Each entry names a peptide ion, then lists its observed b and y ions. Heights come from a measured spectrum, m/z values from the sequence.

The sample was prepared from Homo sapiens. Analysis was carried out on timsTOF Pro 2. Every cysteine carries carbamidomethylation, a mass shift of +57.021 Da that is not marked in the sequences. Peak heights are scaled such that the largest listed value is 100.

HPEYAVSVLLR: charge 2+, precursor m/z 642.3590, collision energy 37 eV
235.119|18 <b2>
288.203|8 <y2>
364.162|4 <b3>
401.287|12 <y3>
500.355|7 <y4>
527.225|6 <b4>
587.388|38 <y5>
598.262|8 <b5>
686.456|57 <y6>
697.330|4 <b6>
757.493|74 <y7>
784.362|12 <b7>
883.431|2 <b8>
920.556|100 <y8>
996.515|5 <b9>
1049.599|66 <y9>
1109.599|8 <b10>
1146.652|66 <y10>

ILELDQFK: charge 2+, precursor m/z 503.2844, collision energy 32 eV
294.181|33 <y2>
356.218|13 <b3>
422.240|25 <y3>
537.267|24 <y4>
584.329|9 <b5>
650.351|75 <y5>
779.393|100 <y6>
892.477|99 <y7>

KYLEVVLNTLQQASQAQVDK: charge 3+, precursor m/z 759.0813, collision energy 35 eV
262.140|22 <y2>
292.166|24 <b2>
344.685|15 <y6++>
361.208|28 <y3>
423.260|26 <b7++>
423.719|17 <y8++>
480.282|24 <b8++>
487.749|19 <y9++>
489.267|59 <y4>
530.805|42 <b9++>
534.292|22 <b4>
551.778|25 <y10++>
560.304|17 <y5>
587.348|19 <b10++>
633.361|22 <b5>
651.377|11 <b11++>
688.362|40 <y6>
715.406|19 <b12++>
732.429|67 <b6>
750.925|18 <b13++>
772.407|20 <y14++>
775.394|100 <y7>
821.942|30 <y15++>
845.513|41 <b7>
846.432|36 <y8>
871.476|30 <y16++>
893.989|13 <b16++>
958.018|19 <b17++>
959.556|15 <b8>
974.490|67 <y9>
1007.552|20 <b18++>
1060.604|39 <b9>
1065.066|9 <b19++>
1102.549|47 <y10>
1173.688|21 <b10>
1215.633|8 <y11>
1301.746|17 <b11>
1316.680|7 <y12>
1429.805|20 <b12>
1430.723|10 <y13>

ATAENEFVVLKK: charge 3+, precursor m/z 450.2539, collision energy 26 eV
275.208|40 <y2>
388.292|63 <y3>
487.360|82 <y4>
488.795|37 <y8++>
553.316|100 <y9++>
586.429|38 <y5>
588.835|53 <y10++>
616.257|53 <b6>
639.359|29 <y11++>
733.497|75 <y6>
763.326|40 <b7>
862.540|46 <y7>
976.583|35 <y8>

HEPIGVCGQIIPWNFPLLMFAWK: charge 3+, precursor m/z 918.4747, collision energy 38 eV
333.192|68 <y2>
477.246|5 <b4>
489.727|65 <b9++>
503.283|35 <y8++>
534.267|23 <b5>
546.269|53 <b10++>
551.298|36 <y4>
602.811|62 <b11++>
633.336|28 <b6>
651.337|60 <b12++>
682.338|100 <y5>
775.405|57 <y12++>
793.366|49 <b7>
795.422|36 <y6>
801.398|46 <b14++>
831.947|57 <y13++>
850.388|42 <b8>
874.932|44 <b15++>
978.446|28 <b9>
1005.559|51 <y8>
1091.530|42 <b10>
1152.627|12 <y9>
1204.614|48 <b11>
1266.670|12 <y10>
1452.750|26 <y11>
1549.802|13 <y12>

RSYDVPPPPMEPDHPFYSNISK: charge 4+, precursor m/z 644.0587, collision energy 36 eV
359.680|81 <b6++>
456.732|60 <b8++>
522.231|100 <b4>
621.299|48 <b5>
711.367|48 <y6>
717.338|54 <y12++>
718.352|89 <b6>
782.859|76 <y13++>
831.385|76 <y14++>
858.436|28 <y7>
879.911|63 <y15++>
928.438|76 <y16++>
955.488|66 <y8>
1092.547|38 <y9>
1304.627|17 <y11>

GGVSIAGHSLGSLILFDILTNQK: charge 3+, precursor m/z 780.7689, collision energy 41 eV
275.171|32 <y2>
301.151|28 <b4>
340.180|33 <b8++>
389.214|27 <y3>
468.749|32 <b11++>
485.272|37 <b6>
490.262|25 <y4>
512.265|43 <b12++>
542.293|23 <b7>
568.807|30 <b13++>
603.346|31 <y5>
625.349|41 <b14++>
679.352|14 <b8>
716.430|23 <y6>
731.419|29 <y13++>
766.384|24 <b9>
812.938|33 <b17++>
831.457|100 <y7>
831.477|33 <y15++>
869.480|46 <b18++>
879.468|24 <b10>
936.490|18 <b11>
964.036|23 <y18++>
976.546|14 <b20++>
978.525|94 <y8>
1020.578|50 <y19++>
1023.522|31 <b12>
1091.609|21 <y9>
1097.597|55 <b22++>
1136.606|38 <b13>
1204.694|22 <y10>
1249.690|36 <b14>

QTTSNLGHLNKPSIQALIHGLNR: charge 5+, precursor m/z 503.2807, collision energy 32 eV
355.209|16 <y6++>
402.246|14 <y3>
411.751|10 <y7++>
447.269|14 <y8++>
459.267|95 <y4>
511.299|28 <y9++>
567.841|28 <y10++>
596.326|100 <y5>
611.357|15 <y11++>
659.883|17 <y12++>
709.410|83 <y6>
780.952|22 <y14++>
822.494|61 <y7>
837.494|20 <y15++>
893.532|25 <y8>
902.489|7 <b17++>
906.024|14 <y16++>
934.534|9 <y17++>
1021.590|25 <y9>
1134.674|16 <y10>
1169.635|7 <b22++>
1221.706|7 <y11>
1318.759|13 <y12>